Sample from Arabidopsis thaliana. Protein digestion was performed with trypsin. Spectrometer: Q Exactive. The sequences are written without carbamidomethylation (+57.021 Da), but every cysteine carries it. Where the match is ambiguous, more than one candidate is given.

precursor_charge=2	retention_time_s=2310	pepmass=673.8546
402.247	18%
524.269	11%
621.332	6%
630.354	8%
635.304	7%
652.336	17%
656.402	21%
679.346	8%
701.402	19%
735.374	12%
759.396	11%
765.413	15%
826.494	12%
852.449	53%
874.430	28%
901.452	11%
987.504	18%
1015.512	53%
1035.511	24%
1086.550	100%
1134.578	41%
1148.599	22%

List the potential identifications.
1) LFAYSIQEFTK - confident

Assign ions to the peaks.
y4+ = 524.269 | y5-NH3+ = 635.304 | y5+ = 652.336 | y6+ = 765.413 | y7+ = 852.449 | y8+ = 1015.512 | y9+ = 1086.550

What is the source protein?
WD repeat-containing protein PCN (PCN, Q8RXU6), residues 408 to 418; it is shared, with other genes numbering 2.